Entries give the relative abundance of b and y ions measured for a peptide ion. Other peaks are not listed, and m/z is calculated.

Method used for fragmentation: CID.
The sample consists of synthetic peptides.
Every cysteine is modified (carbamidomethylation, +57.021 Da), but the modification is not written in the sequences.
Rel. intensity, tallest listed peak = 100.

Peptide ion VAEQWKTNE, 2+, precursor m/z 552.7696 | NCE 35
171.113; 14% b2
262.103; 11% y2
300.155; 18% b3
339.166; 3% y5++
363.151; 18% y3
371.698; 2% b6++
403.196; 4% y6++
422.222; 3% b7++
428.214; 30% b4
467.717; 35% y7++
479.243; 32% b8++
491.246; 55% y4
503.235; 19% y8++
614.293; 46% b5
677.325; 100% y5
742.388; 16% b6
805.384; 48% y6
843.436; 26% b7
934.427; 45% y7
957.479; 49% b8
1005.464; 13% y8

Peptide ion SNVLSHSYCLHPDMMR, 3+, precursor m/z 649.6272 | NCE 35
202.082; 11% b2
301.151; 16% b3
306.159; 1% y2
325.143; 3% y5++
393.673; 5% y6++
414.235; 3% b4
437.200; 49% y3
501.267; 3% b5
524.729; 2% b9++
530.230; 4% y8++
552.227; 3% y4
611.762; 12% y9++
638.326; 10% b6
649.280; 1% y5
655.278; 6% y10++
723.807; 51% y11++
725.358; 4% b7
755.841; 10% b13++
767.323; 100% y12++
786.339; 14% y6
821.361; 2% b14++
823.865; 83% y13++
873.400; 24% y14++
886.881; 4% b15++
888.421; 1% b8
899.423; 4% y7
1048.452; 4% b9
1059.453; 4% y8
1161.536; 15% b10
1222.517; 4% y9
1298.595; 2% b11
1309.549; 3% y10

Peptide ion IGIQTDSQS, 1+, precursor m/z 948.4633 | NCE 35
284.197; 1% b3
412.255; 14% b4
436.167; 3% y4
513.303; 9% b5
537.215; 11% y5
628.330; 60% b6
665.274; 23% y6
715.362; 25% b7
778.358; 10% y7
835.379; 4% y8
843.421; 100% b8

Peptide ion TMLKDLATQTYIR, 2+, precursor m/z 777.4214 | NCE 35
233.095; 5% b2
288.203; 3% y2
346.180; 7% b3
387.215; 1% b7++
451.266; 8% y3
474.274; 4% b4
501.768; 1% b9++
552.314; 18% y4
589.301; 22% b5
604.835; 40% y10++
633.824; 1% b11++
661.377; 50% y11++
680.373; 19% y5
690.366; 2% b12++
702.385; 22% b6
726.898; 5% y12++
781.420; 6% y6
852.457; 62% y7
874.470; 4% b8
965.541; 47% y8
1002.529; 8% b9
1080.568; 100% y9
1103.577; 3% b10
1208.663; 20% y10
1266.640; 2% b11
1321.747; 7% y11
1379.724; 6% b12

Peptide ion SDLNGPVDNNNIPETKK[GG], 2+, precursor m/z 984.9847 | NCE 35
389.251; 3% y2
430.193; 8% b4
490.298; 10% y3
586.307; 3% y9++
619.341; 1% y4
683.336; 1% b7
716.394; 100% y5
741.881; 2% y12++
770.392; 9% y13++
798.363; 4% b8
827.413; 4% y14++
829.478; 5% y6
883.955; 16% y15++
912.406; 1% b9
941.469; 1% y16++
943.521; 3% y7
1057.564; 3% y8
1140.492; 2% b11
1171.607; 9% y9
1253.576; 28% b12
1286.634; 7% y10
1479.671; 1% b14
1482.755; 2% y12
1539.776; 3% y13
1708.814; 2% b16

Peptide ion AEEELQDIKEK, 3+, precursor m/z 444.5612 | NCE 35
201.087; 13% b2
202.629; 1% y3++
259.171; 2% y4++
330.130; 2% b3
380.714; 2% y6++
437.256; 6% y7++
501.777; 7% y8++
566.298; 100% y9++
630.820; 10% y10++
632.361; 3% y5

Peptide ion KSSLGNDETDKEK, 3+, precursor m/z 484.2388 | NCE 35
147.113; 3% y1
276.155; 5% y2
303.166; 3% b3
310.666; 3% y5++
375.187; 8% y6++
404.250; 8% y3
416.250; 8% b4
432.701; 10% y7++
466.720; 22% b9++
473.272; 28% b5
518.233; 5% y9++
519.277; 7% y4
524.233; 5% b10++
574.775; 8% y10++
587.315; 8% b6
588.281; 13% b11++
618.291; 20% y11++
620.325; 10% y5
652.802; 22% b12++
661.807; 100% y12++
702.342; 8% b7
749.368; 2% y6
1047.459; 3% b10

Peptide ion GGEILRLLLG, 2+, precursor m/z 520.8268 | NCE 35
189.123; 11% y2
244.093; 1% b3
357.177; 2% b4
415.292; 2% y4
426.769; 15% b8++
483.311; 100% b9++
571.393; 5% y5
626.362; 4% b6
684.477; 6% y6
739.446; 6% b7
797.561; 2% y7
852.530; 43% b8

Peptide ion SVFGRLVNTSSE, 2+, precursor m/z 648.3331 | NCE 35
235.092; 15% y2
322.124; 12% y3
334.176; 2% b3
391.198; 1% b4
423.172; 18% y4
453.238; 2% y8++
481.749; 2% y9++
487.775; 3% b9++
531.291; 6% b10++
537.215; 52% y5
547.299; 10% b5
555.283; 65% y10++
574.807; 31% b11++
604.817; 5% y11++
636.284; 8% y6
660.383; 12% b6
749.368; 5% y7
759.451; 100% b7
873.494; 46% b8
905.469; 2% y8
962.490; 11% y9
974.542; 35% b9
1061.574; 36% b10
1109.559; 13% y10
1148.606; 10% b11

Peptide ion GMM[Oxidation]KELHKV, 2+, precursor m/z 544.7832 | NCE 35
246.181; 19% y2
313.187; 2% y5++
336.105; 4% b3
377.235; 2% y6++
383.240; 5% y3
422.196; 9% b7++
450.752; 19% y7++
464.200; 1% b4
486.244; 100% b8++
496.324; 28% y4
593.242; 3% b5
625.367; 4% y5
706.326; 10% b6
753.462; 3% y6
843.385; 25% b7
971.480; 2% b8

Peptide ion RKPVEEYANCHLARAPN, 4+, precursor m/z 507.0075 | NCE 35
204.127; 2% b5+++
230.114; 12% y2
241.166; 10% b4++
247.141; 12% b6+++
260.149; 3% y7+++
285.203; 5% b2
301.151; 5% y3
305.687; 10% b5++
321.190; 3% y6++
325.175; 2% b8+++
351.507; 3% y9+++
363.189; 3% b9+++
370.208; 13% b6++
375.186; 2% y10+++
382.256; 2% b3
389.720; 12% y7++
416.533; 5% b10+++
429.540; 15% y11+++
451.740; 17% b7++
457.252; 17% y4
469.735; 25% y8++
472.554; 5% y12+++
481.325; 25% b4
515.569; 2% y13+++
523.593; 10% b13+++
526.756; 32% y9++
528.289; 100% y5
544.280; 15% b9++
562.275; 42% y10++
575.627; 13% b14+++
580.942; 7% y15+++
599.306; 23% b15+++
610.367; 28% b5
624.296; 55% b10++
631.656; 8% b16+++
641.373; 78% y6
643.807; 93% y11++
692.825; 32% b11++
708.328; 62% y12++
739.410; 12% b6
772.849; 27% y13++
778.432; 12% y7
822.383; 2% y14++
862.936; 3% b14++
870.910; 5% y15++

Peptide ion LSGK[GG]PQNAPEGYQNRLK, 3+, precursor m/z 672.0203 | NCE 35
411.235; 2% y6++
439.746; 3% y7++
500.283; 21% b4
530.341; 1% y4
552.793; 8% y9++
588.312; 2% y10++
597.336; 1% b5
645.333; 5% y11++
658.399; 1% y5
709.363; 1% y12++
725.394; 1% b6
757.889; 100% y13++
878.484; 3% y7
878.958; 4% y14++
907.469; 21% y15++
910.474; 3% b8
934.474; 2% b16++
950.985; 10% y16++
1104.580; 4% y9

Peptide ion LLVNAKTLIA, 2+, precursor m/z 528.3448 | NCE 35
203.139; 11% y2
227.175; 25% b2
316.223; 2% y3
326.244; 13% b3
365.727; 2% y7++
370.737; 7% b7++
415.261; 24% y8++
417.271; 4% y4
427.279; 30% b8++
440.287; 12% b4
471.803; 11% y9++
483.821; 100% b9++
511.324; 53% b5
545.366; 15% y5
616.403; 12% y6
639.419; 6% b6
730.446; 41% y7
740.466; 11% b7
829.514; 64% y8
853.551; 71% b8
942.598; 3% y9
966.635; 11% b9

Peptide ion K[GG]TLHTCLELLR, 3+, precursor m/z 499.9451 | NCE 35
172.600; 1% b2++
175.119; 17% y1
201.147; 3% y3++
229.142; 3% b3++
265.668; 1% y4++
288.203; 15% y2
297.672; 11% b4++
322.211; 6% y5++
344.193; 12% b2
348.195; 20% b5++
401.287; 51% y3
402.226; 19% y6++
428.211; 38% b6++
452.750; 100% y7++
457.277; 18% b3
484.753; 68% b7++
521.279; 36% y8++
530.330; 68% y4
549.274; 31% b8++
577.821; 50% y9++
594.336; 45% b4
605.816; 18% b9++
628.345; 56% y10++
643.414; 78% y5
662.358; 6% b10++
695.383; 5% b5
803.444; 23% y6
855.414; 2% b6
904.492; 13% y7
968.498; 2% b7